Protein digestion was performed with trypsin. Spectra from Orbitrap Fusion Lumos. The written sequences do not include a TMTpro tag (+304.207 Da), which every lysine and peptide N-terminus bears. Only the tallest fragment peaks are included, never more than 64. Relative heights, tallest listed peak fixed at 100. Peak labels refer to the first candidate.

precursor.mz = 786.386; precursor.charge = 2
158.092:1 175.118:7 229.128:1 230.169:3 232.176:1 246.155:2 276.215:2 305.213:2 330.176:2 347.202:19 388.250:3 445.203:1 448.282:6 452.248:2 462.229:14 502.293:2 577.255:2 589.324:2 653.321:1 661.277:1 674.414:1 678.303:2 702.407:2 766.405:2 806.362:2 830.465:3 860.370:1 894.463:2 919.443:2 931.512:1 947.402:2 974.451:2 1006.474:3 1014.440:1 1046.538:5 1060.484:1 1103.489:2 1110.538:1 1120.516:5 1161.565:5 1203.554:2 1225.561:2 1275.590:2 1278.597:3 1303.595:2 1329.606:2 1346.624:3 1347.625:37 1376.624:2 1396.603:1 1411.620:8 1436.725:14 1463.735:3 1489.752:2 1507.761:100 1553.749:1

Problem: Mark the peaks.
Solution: y1 +R = 175.118; y2 +A = 246.155; y3 +T = 347.202; y4 +D = 462.229; y5 +D = 577.255; y6 +T = 678.303; y7 +Q = 806.362; y8 +L = 919.443; y9 +S = 1006.474; y10 +N = 1120.516; b1 +M[Oxidation] = 452.248; b3 +NS = 653.321; b4 +L = 766.405; b5 +Q = 894.463; b7 +TD = 1110.538; b8 +D = 1225.561; y1-17 = 158.092; y2-17 = 229.128; y3-17 = 330.176; y4-17 = 445.203; y6-17 = 661.277; y10-17 = 1103.489; b2-64 = 502.293; b3-64 = 589.324; b4-64 = 702.407; b5-64 = 830.465; b6-64 = 931.512; b7-64 = 1046.538; b8-64 = 1161.565; cleaved tag = 305.213

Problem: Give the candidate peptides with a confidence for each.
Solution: M[Oxidation]NSLQTDDTAR
Confidence: 99%
Other candidates: n/a

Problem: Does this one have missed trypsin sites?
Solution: No missed cleavages.